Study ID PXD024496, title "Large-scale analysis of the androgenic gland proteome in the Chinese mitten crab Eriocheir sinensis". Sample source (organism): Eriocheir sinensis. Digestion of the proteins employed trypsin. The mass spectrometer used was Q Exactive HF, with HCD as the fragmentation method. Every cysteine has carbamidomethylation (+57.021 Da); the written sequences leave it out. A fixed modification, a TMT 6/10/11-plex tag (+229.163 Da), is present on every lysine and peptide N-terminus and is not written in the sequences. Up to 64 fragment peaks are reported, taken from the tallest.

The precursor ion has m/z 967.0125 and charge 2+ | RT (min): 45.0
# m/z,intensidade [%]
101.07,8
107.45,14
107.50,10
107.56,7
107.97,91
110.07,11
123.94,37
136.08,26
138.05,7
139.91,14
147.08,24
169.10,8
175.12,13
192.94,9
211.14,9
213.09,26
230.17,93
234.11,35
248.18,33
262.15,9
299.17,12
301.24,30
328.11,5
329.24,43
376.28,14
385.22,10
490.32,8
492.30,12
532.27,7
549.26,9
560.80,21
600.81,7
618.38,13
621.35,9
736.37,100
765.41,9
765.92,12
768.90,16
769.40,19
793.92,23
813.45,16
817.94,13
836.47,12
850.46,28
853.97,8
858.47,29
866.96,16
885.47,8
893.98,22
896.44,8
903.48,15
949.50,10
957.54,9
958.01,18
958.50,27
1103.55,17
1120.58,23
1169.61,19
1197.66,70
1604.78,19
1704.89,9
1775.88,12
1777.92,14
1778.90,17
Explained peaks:
mz,ion
147.08,y1
234.11,y2
532.27,y5
813.45,y8
1197.66,y11
1604.78,y14
329.24,b1
492.30,b2
621.35,b3
736.37,b4
1120.58,b7
560.80,b7^2
765.41,b11^2
793.92,b12^2
850.46,b13^2
893.98,b14^2
1103.55,b7-NH3
600.81,b8-NH3^2
885.47,b14-NH3^2
301.24,a1
958.01,precursor-H2O^2
958.50,precursor-NH3^2
169.10,internal PA
213.09,internal DP
299.17,internal LQG
385.22,internal DIR
101.07,imm(Q)
136.08,imm(Y)
230.17,intact tag
765.92,b11^2+i
Likeliest peptide: VYEDIRDPALQGLSQ (prob. 99%)
Modified residues: only the fixed ones
Theoretical neutral mass: 1932.0155 Da
Mass error: -2.6 ppm
Bonds covered: 10 of 14
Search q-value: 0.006
Measured neutral mass: 1932.010 Da
Cleavage: one end was not made by the enzyme
Order not fixed by the main ion series: I5-D7, P8-L10